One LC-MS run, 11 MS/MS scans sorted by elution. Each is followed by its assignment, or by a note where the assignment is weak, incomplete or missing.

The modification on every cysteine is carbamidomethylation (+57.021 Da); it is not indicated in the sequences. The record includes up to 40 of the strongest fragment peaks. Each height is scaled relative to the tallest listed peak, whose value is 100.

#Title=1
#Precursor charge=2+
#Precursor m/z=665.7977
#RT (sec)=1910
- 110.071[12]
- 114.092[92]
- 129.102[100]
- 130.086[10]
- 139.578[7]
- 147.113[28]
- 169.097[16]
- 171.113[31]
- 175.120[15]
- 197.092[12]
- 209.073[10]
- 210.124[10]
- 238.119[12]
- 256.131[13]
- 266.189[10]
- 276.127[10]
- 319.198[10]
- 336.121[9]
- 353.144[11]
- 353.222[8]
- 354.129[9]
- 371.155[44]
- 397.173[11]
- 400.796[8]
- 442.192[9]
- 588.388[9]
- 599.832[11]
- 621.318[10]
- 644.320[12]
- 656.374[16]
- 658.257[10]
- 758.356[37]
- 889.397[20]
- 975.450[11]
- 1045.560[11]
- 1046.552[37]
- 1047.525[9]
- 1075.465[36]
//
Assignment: (+42.01)-VNDAMNMGHTAK (prob. 65%); alternatively none of these (prob. 35%)
Measured neutral mass: 1329.581 Da
Annotated peaks:
110.071,Imm-H
114.092,a1
129.102,y1-H2O
130.086,y1-NH3
147.113,y1
238.119,b2-H2O
256.131,b2
319.198,y3
353.144,b3-H2O
354.129,b3-NH3
371.155,b3
442.192,b4
644.320,y6
758.356,y7
889.397,y8
1075.465,y10

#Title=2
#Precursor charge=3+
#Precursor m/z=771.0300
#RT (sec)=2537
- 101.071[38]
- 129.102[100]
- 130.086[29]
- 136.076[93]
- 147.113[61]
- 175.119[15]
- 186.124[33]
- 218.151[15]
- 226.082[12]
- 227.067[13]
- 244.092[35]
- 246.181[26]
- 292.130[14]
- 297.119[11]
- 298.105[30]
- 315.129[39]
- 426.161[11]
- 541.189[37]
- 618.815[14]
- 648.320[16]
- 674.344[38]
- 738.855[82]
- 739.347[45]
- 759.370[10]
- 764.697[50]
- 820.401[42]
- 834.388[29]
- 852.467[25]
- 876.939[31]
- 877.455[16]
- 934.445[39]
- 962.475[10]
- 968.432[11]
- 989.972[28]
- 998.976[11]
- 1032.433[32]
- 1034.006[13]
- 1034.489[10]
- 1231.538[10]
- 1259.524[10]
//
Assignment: QDAQDLYEAGEKKWGTDEVK with an M+1 precursor (prob. 55%); alternatively QDAQ(+0.98)DLYEAGEKKWGTDEVK (prob. 35%)
A deamidated peptide is hard to tell from a heavier isotope of the unmodified one.
Protein: Annexin A4 (ANXA4, P09525)
Taxon: Homo sapiens
Measured neutral mass: 2310.068 Da (M+1 peak)
Annotated peaks for the leading candidate:
101.071,a1
129.102,y1-H2O
130.086,y1-NH3
136.076,Imm-Y
147.113,y1
226.082,b2-H2O
227.067,b2-NH3
244.092,b2
246.181,y2
297.119,b3-H2O
298.105,b3-NH3
315.129,b3
426.161,b4-NH3
541.189,b5-NH3
648.320,y6
674.344,y12++
738.855,b13++
764.697,precursor-H2O+++
820.401,y14++
834.388,y7
876.939,y15++
934.445,y16++
962.475,y8
968.432,b17++
989.972,y17-NH3++
1034.006,y18++

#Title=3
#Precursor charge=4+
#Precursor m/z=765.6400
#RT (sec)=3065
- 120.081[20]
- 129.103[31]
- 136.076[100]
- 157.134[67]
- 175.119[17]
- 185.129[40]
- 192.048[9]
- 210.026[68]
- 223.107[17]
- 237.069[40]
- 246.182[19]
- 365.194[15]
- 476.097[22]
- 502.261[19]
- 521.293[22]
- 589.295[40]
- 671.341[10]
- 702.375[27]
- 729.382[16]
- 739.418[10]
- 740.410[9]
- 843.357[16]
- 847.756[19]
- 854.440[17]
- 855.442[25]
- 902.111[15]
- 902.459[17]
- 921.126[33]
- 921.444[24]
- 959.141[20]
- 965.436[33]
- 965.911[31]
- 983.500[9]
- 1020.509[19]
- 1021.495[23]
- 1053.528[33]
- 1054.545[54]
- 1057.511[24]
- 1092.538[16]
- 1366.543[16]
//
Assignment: ALLGYADN(+0.98)QCKLELQGVKGGVDHAAAFGR (prob. 35%); alternatively ALLGYADNQCKLELQGVKGGVDHAAAFGR with an M+1 precursor (prob. 25%); alternatively ALLGYADNQ(+0.98)CKLELQGVKGGVDHAAAFGR (prob. 10%); alternatively ALLGYADNQCKLELQ(+0.98)GVKGGVDHAAAFGR (prob. 10%); alternatively none of these (prob. 20%)
Measured neutral mass: 3058.531 Da
Annotated peaks for the leading candidate:
120.081,Imm-F
136.076,Imm-Y
157.134,a2
175.119,y1
185.129,b2
365.194,y7++
521.293,y5
729.382,y7
902.459,y25+++
921.444,y26+++
959.141,y27+++
1057.511,y11

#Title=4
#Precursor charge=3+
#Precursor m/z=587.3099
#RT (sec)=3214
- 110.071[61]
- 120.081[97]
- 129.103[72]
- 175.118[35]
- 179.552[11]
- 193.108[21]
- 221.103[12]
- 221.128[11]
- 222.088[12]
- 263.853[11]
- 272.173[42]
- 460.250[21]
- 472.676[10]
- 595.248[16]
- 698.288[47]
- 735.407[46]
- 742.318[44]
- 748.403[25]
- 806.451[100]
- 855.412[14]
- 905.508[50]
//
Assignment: (+26.02)-THSDQFLVAFKEVGR (prob. 90%)
Monoisotopic mass: 1758.9053 Da
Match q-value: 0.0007
Protein: ATP synthase F(1) complex subunit gamma, mitochondrial (ATP5F1C, P36542)
Taxon: Homo sapiens
Measured neutral mass: 1758.908 Da
Residues the ladder does not order: T1-H2, S3-Q5, F10-K11, E12-G14
Annotated peaks:
110.071,Imm-H
120.081,Imm-F
175.118,y1
460.250,y4
595.248,b5
735.407,y6
742.318,b6
748.403,y13++
806.451,y7
855.412,b7
905.508,y8

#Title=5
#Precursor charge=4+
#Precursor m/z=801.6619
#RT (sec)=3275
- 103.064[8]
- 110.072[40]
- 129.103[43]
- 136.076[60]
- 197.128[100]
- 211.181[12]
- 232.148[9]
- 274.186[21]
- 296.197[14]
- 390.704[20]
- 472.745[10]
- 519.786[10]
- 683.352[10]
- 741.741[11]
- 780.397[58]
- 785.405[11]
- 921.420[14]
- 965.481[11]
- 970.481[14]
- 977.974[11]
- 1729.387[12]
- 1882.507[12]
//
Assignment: (+26.02)-LGVTANDVKNVIIWGNHSSTQYPDVNHAK (prob. 35%); alternatively none of these (prob. 65%)
Measured neutral mass: 3202.618 Da
Annotated peaks:
110.072,Imm-H
129.103,y1-H2O
136.076,Imm-Y
197.128,b2
296.197,b3
390.704,y7++
519.786,b10++
683.352,y6
780.397,y7

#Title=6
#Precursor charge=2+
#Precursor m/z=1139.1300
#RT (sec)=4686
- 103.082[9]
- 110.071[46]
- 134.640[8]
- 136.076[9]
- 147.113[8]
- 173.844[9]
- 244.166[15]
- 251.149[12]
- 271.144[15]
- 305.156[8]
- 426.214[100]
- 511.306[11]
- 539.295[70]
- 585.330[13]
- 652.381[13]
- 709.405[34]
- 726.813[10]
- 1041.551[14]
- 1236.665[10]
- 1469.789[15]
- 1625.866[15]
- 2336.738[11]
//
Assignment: (+42.01)-VFHLLGVDTLVVTNAAGGLNPK (prob. 40%); alternatively none of these (prob. 60%)
Measured neutral mass: 2276.245 Da
Annotated peaks:
110.071,Imm-H
147.113,y1
244.166,y2
251.149,HL internal
271.144,b2-H2O
426.214,b3
539.295,b4
585.330,y6
652.381,b5
709.405,b6
1041.551,y11
1469.789,y15
1625.866,y17

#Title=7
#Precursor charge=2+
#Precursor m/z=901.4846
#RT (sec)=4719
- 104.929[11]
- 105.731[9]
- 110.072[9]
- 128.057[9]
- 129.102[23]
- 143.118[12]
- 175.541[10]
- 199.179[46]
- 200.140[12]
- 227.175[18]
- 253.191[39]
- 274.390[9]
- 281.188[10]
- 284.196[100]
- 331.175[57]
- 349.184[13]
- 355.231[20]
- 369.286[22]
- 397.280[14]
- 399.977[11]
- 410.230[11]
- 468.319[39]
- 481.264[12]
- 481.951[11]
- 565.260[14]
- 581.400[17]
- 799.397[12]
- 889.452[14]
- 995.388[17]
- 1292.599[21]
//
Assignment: ILGILALIDEGETDW(+15.99)K (prob. 75%); alternatively none of these (prob. 25%)
Measured neutral mass: 1800.955 Da
Annotated peaks:
129.102,y1-H2O
199.179,a2
227.175,b2
284.196,b3
331.175,y2-H2O
349.184,y2
355.231,GILA internal
369.286,a4
397.280,b4
565.260,y4
581.400,b6
995.388,y8
1292.599,y11

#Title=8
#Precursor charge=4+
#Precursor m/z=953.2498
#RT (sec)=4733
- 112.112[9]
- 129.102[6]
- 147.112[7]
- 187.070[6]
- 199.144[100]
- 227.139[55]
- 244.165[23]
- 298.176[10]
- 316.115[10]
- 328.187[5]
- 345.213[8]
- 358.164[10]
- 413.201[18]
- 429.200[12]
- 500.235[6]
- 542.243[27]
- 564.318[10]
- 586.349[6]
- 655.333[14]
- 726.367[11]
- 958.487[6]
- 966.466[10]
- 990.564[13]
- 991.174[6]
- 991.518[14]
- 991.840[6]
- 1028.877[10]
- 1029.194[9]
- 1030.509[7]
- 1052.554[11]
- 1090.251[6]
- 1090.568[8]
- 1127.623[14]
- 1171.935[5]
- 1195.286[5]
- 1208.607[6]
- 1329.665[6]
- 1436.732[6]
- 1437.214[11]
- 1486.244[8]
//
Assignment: (+26.02)-SLADELALVDVLEDKLKGEMMDLQHGSLFLQTPK (prob. 85%); alternatively none of these (prob. 15%)
Monoisotopic mass: 3808.9631 Da
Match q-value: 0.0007
Protein: L-lactate dehydrogenase B chain (LDHB, P07195)
Taxon: Homo sapiens
Measured neutral mass: 3808.970 Da
Residues the ladder does not order: S1-L2, D10-V11, L12-E13, D14-L16, G18-Q24, G26-F29, L30-Q31
Annotated peaks:
129.102,y1-H2O
147.112,y1
187.070,AD internal
199.144,a2
227.139,b2
244.165,y2
298.176,b3
316.115,ADE internal
328.187,y3-NH3
345.213,y3
413.201,b4
429.200,LADE internal
542.243,b5
564.318,y10++
586.349,y5
655.333,b6
726.367,b7
966.466,y17++
990.564,y9
991.174,y26+++
1028.877,y27+++
1030.509,y18++
1052.554,y28+++
1090.251,y29+++
1127.623,y10
1195.286,y32+++
1208.607,y21++
1329.665,y23++
1436.732,y25++
1486.244,y26++

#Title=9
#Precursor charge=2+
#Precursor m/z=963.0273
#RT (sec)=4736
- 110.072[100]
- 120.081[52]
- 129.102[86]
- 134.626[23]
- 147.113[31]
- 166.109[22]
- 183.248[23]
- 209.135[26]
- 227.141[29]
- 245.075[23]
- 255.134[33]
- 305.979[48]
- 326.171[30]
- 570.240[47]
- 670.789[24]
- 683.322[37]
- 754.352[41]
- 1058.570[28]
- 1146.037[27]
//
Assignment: (+26.02)-DLADELALVDVIEDKLK (prob. 40%); alternatively none of these (prob. 60%)
Measured neutral mass: 1924.040 Da
Annotated peaks:
129.102,y1-H2O
147.113,y1
227.141,a2
255.134,b2
326.171,b3
570.240,b5
683.322,b6
754.352,b7

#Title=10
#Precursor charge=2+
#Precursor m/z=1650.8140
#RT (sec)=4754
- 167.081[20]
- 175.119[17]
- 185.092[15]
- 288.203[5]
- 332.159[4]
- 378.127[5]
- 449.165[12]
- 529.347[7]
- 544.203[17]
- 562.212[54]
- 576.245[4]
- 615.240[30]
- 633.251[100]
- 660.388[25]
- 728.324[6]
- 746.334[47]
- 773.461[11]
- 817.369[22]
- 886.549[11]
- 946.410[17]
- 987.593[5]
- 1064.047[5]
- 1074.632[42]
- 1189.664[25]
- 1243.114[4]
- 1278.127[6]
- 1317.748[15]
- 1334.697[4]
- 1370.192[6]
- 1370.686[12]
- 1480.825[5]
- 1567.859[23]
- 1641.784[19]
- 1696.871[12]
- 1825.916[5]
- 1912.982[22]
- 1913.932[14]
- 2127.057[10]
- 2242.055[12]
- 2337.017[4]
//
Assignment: (+42.01)-AAFDDAIAELDTLSEESYKDSTLIMQLLR (prob. 90%)
Monoisotopic mass: 3299.6119 Da
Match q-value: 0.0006
Protein: 14-3-3 protein epsilon (YWHAE, P62258)
Taxon: Homo sapiens
Measured neutral mass: 3299.613 Da
Residues the ladder does not order: A1-A2, L10-D11, T12-L13, Q26-L27
Annotated peaks:
167.081,b2-H2O
175.119,y1
185.092,b2
288.203,y2
332.159,b3
378.127,FDD internal
449.165,AFDD internal
529.347,y4
544.203,b5-H2O
562.212,b5
615.240,b6-H2O
633.251,b6
660.388,y5
728.324,b7-H2O
746.334,b7
773.461,y6
817.369,b8
886.549,y7
946.410,b9
987.593,y8
1064.047,y18++
1074.632,y9
1189.664,y10
1278.127,y22++
1317.748,y11
1334.697,y23++
1370.192,y24++
1370.686,y24++ M+1
1480.825,y12
1567.859,y13
1641.784,precursor-H2O++
1696.871,y14
1825.916,y15
1912.982,y16

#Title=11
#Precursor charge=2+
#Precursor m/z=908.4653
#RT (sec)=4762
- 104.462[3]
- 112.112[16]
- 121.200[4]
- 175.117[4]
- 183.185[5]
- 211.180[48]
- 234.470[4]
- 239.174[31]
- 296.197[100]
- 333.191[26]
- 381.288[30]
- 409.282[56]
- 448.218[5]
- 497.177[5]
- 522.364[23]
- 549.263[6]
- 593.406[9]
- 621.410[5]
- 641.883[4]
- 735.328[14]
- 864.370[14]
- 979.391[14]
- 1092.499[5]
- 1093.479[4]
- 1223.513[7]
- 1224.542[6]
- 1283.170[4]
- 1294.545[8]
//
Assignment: (+26.02)-VLGILAMIDEGETDWK (prob. 90%)
Monoisotopic mass: 1814.9124 Da
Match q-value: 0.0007
Protein: Inorganic pyrophosphatase (PPA1, Q15181)
Taxon: Homo sapiens
Measured neutral mass: 1814.916 Da
Residues the ladder does not order: V1-L2, G11-E12, W15-K16
Annotated peaks:
211.180,a2
239.174,b2
296.197,b3
333.191,y2
381.288,a4
409.282,b4
448.218,y3
522.364,b5
549.263,y4
593.406,b6
735.328,y6
864.370,y7
979.391,y8
1092.499,y9
1223.513,y10
1294.545,y11

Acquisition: Material from Homo sapiens was analysed. Recorded for this sample: run type: fraction series; material: kidney cortex biopsy, pooled; fraction: gel slice 17. Cleavage enzyme: trypsin. Spectrometer: Q Exactive HF.